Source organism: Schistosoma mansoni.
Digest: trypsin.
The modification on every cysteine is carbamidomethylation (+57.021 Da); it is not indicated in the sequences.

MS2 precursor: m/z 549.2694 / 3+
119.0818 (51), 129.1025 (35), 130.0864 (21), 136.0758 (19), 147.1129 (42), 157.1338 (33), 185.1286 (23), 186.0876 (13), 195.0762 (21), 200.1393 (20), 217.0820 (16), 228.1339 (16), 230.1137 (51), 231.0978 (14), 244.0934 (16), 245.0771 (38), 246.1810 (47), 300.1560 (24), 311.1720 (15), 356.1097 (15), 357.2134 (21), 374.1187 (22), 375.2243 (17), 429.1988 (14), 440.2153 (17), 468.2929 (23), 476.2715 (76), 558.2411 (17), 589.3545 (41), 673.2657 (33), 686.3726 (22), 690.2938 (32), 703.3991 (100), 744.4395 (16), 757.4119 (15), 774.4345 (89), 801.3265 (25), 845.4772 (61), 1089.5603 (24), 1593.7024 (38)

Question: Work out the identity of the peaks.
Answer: y1 147.11, y2 246.18, y3 375.22, y4 476.27, y5 589.35, y6 703.40, y7 774.43, y8 845.48, b2 185.13, b3 300.16, b4 429.20, b5 558.24, b6 673.27, b7 801.33, y1-H2O 129.10, y1-NH3 130.09, y3-H2O 357.21, y6-NH3 686.37, y7-NH3 757.41, a2 157.13, internal AN 186.09, internal NL-CO 200.14, internal DE-CO 217.08, internal NL 228.13, internal TE 231.10, internal DQ 244.09, internal DE 245.08, internal DEE-H2O 356.11, internal DEE 374.12

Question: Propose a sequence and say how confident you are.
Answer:
  LADEEDQAANLTEVK: 0.99